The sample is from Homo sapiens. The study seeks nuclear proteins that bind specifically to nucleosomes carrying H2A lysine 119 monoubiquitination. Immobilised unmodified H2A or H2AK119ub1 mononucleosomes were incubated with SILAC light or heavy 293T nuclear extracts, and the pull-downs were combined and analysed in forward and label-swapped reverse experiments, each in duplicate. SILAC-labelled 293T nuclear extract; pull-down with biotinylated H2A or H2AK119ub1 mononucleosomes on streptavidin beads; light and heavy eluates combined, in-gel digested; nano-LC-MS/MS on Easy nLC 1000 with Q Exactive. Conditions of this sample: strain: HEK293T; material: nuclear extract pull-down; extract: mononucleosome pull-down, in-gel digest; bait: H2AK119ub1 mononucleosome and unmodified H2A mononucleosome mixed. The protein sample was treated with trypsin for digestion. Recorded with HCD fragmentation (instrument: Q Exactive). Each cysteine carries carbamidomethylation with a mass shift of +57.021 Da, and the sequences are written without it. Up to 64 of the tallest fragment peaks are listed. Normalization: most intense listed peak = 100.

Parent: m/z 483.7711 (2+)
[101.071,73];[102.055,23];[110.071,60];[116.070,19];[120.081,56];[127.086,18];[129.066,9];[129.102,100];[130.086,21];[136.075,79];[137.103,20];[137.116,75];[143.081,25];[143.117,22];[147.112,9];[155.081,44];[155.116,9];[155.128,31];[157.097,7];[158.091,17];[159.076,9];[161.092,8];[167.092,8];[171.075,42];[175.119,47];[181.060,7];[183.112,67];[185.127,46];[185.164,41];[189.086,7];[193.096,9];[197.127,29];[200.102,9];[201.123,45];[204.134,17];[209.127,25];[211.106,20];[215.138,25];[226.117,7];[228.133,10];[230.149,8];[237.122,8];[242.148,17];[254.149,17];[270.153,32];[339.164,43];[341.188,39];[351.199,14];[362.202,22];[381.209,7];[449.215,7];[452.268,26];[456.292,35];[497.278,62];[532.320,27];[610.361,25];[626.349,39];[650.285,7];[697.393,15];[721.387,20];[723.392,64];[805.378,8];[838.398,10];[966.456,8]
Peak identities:
mz,ion
155.128,y(1)
270.153,y(2)
341.188,y(3)
497.278,y(5)
610.361,y(6)
626.349,b(6)
697.393,b(7)
137.116,y(1)-H2O
721.387,y(7)-NH3
211.106,b(2)-H2O
339.164,b(3)-H2O
102.055,a(1)
201.123,a(2)
228.133,internal GVA
101.071,imm Q
Proposed peptide: EVQLGVADK(+8)
Reliability: high
Mods: a heavy SILAC label on K9; Chemical formula: C35[13C]6H71N9[15N]2O15; Monoisotopic mass: 965.5273 Da; Precursor error: +0.3 ppm; Cleavages seen: 5 of 8; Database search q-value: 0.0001; Taxon: Homo sapiens; Measured neutral mass: 965.528 Da; Order taken from the database: E1-Q3, G5-V6